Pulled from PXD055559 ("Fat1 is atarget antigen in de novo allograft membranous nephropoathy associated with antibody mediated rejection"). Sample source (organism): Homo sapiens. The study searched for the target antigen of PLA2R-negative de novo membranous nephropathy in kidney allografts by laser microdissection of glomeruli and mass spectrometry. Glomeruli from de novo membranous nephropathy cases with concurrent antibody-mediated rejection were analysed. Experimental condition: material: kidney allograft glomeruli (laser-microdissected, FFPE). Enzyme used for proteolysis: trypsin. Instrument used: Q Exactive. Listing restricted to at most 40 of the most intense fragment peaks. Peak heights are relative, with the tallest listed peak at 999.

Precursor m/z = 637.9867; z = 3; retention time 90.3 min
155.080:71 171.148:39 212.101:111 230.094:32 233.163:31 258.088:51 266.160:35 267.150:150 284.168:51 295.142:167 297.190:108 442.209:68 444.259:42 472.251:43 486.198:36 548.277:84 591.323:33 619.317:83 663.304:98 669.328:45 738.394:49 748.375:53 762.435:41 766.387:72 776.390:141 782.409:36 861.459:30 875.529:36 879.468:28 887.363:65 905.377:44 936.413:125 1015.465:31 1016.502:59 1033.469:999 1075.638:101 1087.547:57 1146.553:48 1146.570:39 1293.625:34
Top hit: GPGLFFFLPC(cam)LDTYHK (prob. 0.99)
PTMs: carbamidomethylation on C10 | Formula: C93H130N20O22S | Precursor error: -0.3 ppm | Intensity explained: 75% | Backbone bonds with an ion: 11 of 15 | From protein: Podocin (NPHS2, Q9NP85) | Residues: 149-164 | Protein's organism: Homo sapiens | Precursor neutral mass: 1910.938 Da
Fragment annotation: 155.080: b2, 212.101: b3, 230.094: PC(cam)-CO internal, 258.088: PC(cam) internal, 266.160: y2-H2O, 284.168: y2, 295.142: FF internal, 442.209: FFF internal, 444.259: a5, 472.251: b5, 486.198: PC(cam)LD internal, 548.277: y4, 591.323: a6, 619.317: b6, 663.304: y5, 738.394: a7, 748.375: b7-H2O, 766.387: b7, 776.390: y6, 861.459: b8-H2O, 879.468: b8, 936.413: y7, 1015.465: y8-H2O, 1033.469: y8, 1146.553: y9, 1293.625: y10